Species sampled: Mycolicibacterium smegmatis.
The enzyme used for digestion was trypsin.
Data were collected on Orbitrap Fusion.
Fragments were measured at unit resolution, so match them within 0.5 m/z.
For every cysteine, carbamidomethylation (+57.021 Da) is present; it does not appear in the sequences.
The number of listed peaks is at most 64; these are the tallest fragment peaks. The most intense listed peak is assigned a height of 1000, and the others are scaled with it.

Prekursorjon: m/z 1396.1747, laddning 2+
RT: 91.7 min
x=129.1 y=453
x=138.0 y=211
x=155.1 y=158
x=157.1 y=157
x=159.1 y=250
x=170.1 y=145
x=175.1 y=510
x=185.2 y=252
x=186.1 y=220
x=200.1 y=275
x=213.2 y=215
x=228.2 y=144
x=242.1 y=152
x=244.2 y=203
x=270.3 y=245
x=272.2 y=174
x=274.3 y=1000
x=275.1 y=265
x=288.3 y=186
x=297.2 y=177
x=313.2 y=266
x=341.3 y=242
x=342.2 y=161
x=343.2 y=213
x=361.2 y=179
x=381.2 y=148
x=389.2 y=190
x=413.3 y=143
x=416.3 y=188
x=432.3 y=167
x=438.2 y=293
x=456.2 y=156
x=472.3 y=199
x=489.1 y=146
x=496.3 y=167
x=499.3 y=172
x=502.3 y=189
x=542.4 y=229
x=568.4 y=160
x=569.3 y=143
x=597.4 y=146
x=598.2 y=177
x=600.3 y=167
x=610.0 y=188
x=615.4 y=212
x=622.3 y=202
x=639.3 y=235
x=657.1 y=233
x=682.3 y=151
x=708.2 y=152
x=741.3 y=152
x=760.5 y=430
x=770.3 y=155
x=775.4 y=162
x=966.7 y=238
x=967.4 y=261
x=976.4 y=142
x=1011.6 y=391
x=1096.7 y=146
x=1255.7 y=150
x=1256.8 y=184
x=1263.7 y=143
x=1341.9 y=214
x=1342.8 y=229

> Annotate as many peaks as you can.
175.1 is y1+ | 274.3 is y2+ | 389.2 is y3+ | 760.5 is y6+ | 976.4 is y8+ | 741.3 is y13++ | 1011.6 is y17++ | 185.2 is b2+ | 313.2 is b3+ | 499.3 is b5+ | 600.3 is b6+ | 657.1 is b7+ | 770.3 is b8+ | 639.3 is b7-H2O+ | 967.4 is a10+ | 157.1 is a2+ or y1-H2O+ | 1096.7 is a11+ or y19++ | 159.1 is immonium W

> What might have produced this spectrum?
AIQGETGIKPEWAAESFTDLEEDVR [99%]

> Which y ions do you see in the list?
y1, y2, y3, y6, y8, y13 and y17.

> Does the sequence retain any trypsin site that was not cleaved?
It has none.

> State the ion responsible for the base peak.
For m/z 274.3, the assignment is y2+: the last 2 residues (VR), charge 1+.

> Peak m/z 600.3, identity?
The peak at m/z 600.3 is b6+: the first 6 residues (AIQGET), charge 1+.